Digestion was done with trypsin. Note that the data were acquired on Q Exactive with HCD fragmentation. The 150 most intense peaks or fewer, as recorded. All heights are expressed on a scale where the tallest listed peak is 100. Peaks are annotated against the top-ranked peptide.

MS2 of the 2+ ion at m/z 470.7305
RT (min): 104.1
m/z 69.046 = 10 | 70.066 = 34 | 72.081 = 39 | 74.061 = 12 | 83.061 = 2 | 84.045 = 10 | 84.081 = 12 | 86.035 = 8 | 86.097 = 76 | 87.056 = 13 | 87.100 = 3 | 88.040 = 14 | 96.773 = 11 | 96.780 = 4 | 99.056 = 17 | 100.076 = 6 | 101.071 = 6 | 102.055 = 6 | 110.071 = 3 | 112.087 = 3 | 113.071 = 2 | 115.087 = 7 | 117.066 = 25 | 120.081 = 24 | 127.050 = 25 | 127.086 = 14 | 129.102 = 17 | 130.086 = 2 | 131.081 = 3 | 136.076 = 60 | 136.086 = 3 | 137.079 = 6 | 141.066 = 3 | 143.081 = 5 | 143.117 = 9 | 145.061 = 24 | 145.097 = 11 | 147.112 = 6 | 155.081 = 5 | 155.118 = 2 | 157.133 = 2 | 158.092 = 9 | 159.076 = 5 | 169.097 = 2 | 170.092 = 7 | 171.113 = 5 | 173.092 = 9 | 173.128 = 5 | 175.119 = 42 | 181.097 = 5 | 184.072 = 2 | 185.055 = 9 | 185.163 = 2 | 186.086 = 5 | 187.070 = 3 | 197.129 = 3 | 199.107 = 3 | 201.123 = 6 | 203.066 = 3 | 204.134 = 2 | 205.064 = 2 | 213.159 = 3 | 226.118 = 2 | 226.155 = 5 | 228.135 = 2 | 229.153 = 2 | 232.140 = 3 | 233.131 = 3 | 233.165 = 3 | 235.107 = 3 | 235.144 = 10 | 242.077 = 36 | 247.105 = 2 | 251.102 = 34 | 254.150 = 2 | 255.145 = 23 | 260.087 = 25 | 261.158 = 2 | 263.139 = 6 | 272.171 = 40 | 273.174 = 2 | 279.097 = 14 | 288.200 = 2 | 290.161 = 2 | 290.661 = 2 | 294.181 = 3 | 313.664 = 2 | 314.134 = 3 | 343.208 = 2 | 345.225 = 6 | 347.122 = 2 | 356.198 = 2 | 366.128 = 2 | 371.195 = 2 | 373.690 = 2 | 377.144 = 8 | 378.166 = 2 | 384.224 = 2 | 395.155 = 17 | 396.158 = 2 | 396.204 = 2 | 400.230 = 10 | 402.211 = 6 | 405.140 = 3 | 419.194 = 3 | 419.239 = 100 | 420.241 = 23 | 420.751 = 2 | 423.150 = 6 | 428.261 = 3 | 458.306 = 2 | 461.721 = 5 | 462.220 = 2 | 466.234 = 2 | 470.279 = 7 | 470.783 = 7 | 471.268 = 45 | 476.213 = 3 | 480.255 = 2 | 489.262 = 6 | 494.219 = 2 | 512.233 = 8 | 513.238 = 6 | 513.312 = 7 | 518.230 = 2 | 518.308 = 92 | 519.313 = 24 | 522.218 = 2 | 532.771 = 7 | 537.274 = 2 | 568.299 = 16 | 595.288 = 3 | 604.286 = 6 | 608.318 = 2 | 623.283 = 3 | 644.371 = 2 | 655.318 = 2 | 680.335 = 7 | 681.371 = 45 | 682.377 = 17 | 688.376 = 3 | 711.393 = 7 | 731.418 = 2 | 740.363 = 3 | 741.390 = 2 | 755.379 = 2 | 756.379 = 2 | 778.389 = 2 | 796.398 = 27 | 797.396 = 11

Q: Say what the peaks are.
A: 419.239 y3; 518.308 y4; 136.076 immonium Y; 681.371 y5; 175.119 y1; 272.171 y2; 72.081 immonium V; 242.077 b3-H2O; 70.066 immonium P; 251.102 internal-DY-CO; 796.398 y6; 260.087 b3; 127.050 b2-H2O; 117.066 a2; 120.081 immonium F; 145.061 b2; 519.313 y4+i; 420.241 y3+i; 255.145 y2-NH3; 682.377 y5+i; 395.155 a4; 279.097 internal-DY; 88.040 immonium D; 797.396 y6+i; 235.144 internal-YV-CO; 158.092 y1-NH3; 185.055 internal-SD-H2O; 263.139 internal-YV; 423.150 b4; 137.079 immonium Y+i; 402.211 y3-NH3; 461.721 prec-H2O^2; 112.087 immonium R-NH3; 203.066 internal-SD; 405.140 b4-H2O; 273.174 y2+i; 366.128 internal-SDY; 378.166 internal-DYV; 522.218 b5; 462.220 prec-H2O^2+i; 396.158 a4+i; 778.389 y6-H2O

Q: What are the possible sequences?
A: {"GSDYVFPR": 0.99}

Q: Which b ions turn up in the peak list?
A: b2, b3, b4 and b5.

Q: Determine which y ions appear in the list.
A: y1, y2, y3, y4, y5 and y6.